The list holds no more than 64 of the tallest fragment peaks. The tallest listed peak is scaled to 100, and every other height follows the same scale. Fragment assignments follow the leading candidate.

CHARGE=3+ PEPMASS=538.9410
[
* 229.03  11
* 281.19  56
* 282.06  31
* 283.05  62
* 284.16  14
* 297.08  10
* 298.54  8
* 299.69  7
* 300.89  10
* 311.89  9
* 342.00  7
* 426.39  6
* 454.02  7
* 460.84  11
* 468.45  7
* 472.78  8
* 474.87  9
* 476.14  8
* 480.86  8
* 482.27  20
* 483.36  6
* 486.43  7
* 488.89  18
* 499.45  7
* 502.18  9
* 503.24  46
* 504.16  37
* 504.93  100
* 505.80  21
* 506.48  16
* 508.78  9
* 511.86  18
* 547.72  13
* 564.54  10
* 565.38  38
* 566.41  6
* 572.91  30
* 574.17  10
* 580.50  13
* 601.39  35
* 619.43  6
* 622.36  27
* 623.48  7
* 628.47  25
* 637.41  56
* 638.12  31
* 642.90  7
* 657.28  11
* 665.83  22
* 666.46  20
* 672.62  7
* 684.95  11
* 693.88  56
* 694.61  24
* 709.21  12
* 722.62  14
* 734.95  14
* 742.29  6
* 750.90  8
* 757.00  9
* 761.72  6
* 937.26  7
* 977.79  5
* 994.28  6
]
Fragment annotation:
- 468.45: y4
- 565.38: y5 +P
- 572.91: y10++
- 637.41: y11++ +E
- 693.88: y12++ +I
- 750.90: y13++ +N
- 229.03: b2 +(cam)-GN
- 342.00: b3 +I
- 937.26: b8
- 574.17: b10++ +LP
- 666.46: b12++ +PS
- 734.95: b13++ +H
- 628.47: y11-H2O++
- 657.28: b12-H2O++
- 566.41: y5 isotope
Candidate peptides:
* (cam)-GNIETNHNLPPSHK	moderate
Neutral mass: 1613.801 Da

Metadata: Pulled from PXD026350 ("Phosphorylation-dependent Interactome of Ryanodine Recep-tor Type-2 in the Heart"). Sampled organism(s): Mus musculus. The sample: material: heart ventricle lysate. Peptides were produced with trypsin as the protease. Instrument used: LTQ Orbitrap Discovery. Fragmentation used: CID. Expect fragment mass errors of up to 0.5 m/z.